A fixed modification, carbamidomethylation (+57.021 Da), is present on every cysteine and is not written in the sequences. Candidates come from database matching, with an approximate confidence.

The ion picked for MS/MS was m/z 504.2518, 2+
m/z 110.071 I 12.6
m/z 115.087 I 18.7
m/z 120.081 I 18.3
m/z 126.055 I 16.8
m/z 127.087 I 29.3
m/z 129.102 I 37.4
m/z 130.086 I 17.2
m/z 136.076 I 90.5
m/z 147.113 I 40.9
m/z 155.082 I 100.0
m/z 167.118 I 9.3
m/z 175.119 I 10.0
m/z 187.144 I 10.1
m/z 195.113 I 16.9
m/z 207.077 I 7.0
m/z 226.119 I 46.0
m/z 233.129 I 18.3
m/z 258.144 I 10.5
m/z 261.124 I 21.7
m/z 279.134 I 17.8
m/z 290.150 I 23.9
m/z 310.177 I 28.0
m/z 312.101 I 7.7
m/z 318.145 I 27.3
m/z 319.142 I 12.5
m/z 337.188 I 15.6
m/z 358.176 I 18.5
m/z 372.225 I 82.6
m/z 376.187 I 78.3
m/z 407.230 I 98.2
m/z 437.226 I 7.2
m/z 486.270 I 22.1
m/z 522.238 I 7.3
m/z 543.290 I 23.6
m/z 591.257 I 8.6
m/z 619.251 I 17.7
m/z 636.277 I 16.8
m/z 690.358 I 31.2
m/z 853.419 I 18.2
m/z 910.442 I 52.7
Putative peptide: PGYFGNPQK
Confidence in the match: 99%
Chemical formula: C47H66N12O13
Monoisotopic mass: 1006.4872 Da
Precursor mass error: +1.8 ppm
Matched intensity: 63%
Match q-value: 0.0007
From protein: Laminin subunit alpha-3 (LAMA3, Q16787)
Fragment assignments:
155.082  b2
136.076  Imm-Y
372.225  y3
910.442  y8
226.119  int PQ
147.113  y1
129.102  y1-H2O
690.358  y6
127.087  a2
318.145  b3
290.150  a3
543.290  y5
486.270  y4
120.081  Imm-F
853.419  y7
619.251  b6-NH3
130.086  y1-NH3
636.277  b6
319.142  int FGN
258.144  y2-NH3
522.238  b5

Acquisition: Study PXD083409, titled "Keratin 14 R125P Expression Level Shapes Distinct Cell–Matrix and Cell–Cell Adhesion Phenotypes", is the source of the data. The sample is from Homo sapiens. Experimental condition: material: integrin adhesion complexes from keratinocytes; time: 72 h culture; extract: DTBP-crosslinked integrin adhesion complex isolation, in-gel trypsin digestion. Digestion enzyme: trypsin. These spectra were measured on Q Exactive HF.